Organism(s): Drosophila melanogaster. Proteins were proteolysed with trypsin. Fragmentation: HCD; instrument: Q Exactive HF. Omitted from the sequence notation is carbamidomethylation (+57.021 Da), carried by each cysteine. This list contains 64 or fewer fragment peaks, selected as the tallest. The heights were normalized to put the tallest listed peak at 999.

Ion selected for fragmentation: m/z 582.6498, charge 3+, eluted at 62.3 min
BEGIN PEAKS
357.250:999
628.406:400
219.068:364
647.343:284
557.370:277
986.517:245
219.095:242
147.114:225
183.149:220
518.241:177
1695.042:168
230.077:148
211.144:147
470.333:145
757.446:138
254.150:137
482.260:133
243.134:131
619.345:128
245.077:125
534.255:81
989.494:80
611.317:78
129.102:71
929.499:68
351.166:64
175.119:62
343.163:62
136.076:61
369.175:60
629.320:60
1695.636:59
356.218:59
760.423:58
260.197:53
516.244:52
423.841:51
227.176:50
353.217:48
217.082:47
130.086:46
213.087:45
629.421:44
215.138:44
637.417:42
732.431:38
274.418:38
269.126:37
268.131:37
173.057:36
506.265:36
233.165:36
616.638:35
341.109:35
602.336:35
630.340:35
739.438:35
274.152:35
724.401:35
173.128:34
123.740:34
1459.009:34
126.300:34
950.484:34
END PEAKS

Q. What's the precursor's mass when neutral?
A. Neutral mass = 3 × (m/z − 1.00728) = 1744.928 Da.

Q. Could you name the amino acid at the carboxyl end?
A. K, lysine.

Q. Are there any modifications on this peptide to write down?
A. No, none to report.

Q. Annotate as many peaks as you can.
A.
147.11 → y1 +K
260.20 → y2 +L
357.25 → y3 +P
470.33 → y4 +L
557.37 → y5 +S
628.41 → y6 +A
757.45 → y7 +E
929.50 → y9 +GD
986.52 → y10 +G
211.14 → b2 +LP
647.34 → b6
760.42 → b7 +I
989.49 → b10 +GGD
129.10 → y1-H2O
130.09 → y1-NH3
739.44 → y7-H2O
482.26 → b5-H2O
183.15 → a2
619.35 → a6
732.43 → a7
173.06 → int. GD
217.08 → int. DE-CO
230.08 → int. GGD
245.08 → int. DE
343.16 → int. IGGD
534.26 → int. PSTTF

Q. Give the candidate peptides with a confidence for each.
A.
1) LPSTTFIGGDEASLPLK [99%]

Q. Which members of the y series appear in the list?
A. y1, y2, y3, y4, y5, y6, y7, y9 and y10.

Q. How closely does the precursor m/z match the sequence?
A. Theory gives m/z 582.6488; the error is then +1.6 ppm.

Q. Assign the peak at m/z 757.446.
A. m/z 757.446 = y7; the last 7 residues (EASLPLK), charge 1+.

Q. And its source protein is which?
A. 2-oxoglutarate dehydrogenase, mitochondrial (Ogdh1, A8JNU6), residues 183 to 199.